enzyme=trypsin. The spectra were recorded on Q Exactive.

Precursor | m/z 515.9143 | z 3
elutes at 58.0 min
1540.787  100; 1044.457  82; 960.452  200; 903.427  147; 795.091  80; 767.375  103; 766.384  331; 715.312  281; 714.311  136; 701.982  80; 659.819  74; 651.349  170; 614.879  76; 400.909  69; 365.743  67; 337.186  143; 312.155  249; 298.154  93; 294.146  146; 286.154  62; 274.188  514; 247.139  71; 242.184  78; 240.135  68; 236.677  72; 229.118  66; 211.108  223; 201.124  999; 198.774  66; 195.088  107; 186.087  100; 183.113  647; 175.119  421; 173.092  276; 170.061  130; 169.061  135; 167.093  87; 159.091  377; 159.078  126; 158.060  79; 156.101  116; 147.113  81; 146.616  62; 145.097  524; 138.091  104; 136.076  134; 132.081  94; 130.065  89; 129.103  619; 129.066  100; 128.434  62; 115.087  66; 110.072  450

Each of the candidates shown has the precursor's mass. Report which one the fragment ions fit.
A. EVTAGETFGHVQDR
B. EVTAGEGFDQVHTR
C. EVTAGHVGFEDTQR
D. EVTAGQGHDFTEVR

The answer is EVTAGQGHDFTEVR, option D. In terms of matched b and y ions, the counts are 2 for A, 2 for B, 2 for C and 7 for D.

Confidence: 99%
Marked peaks: 110.072 is imm. H | 175.119 is y1 | 201.124 is a2 | 211.108 is b2-H2O | 229.118 is b2 | 274.188 is y2 | 312.155 is b3-H2O | 651.349 is y5 | 766.384 is y6 | 903.427 is y7 | 960.452 is y8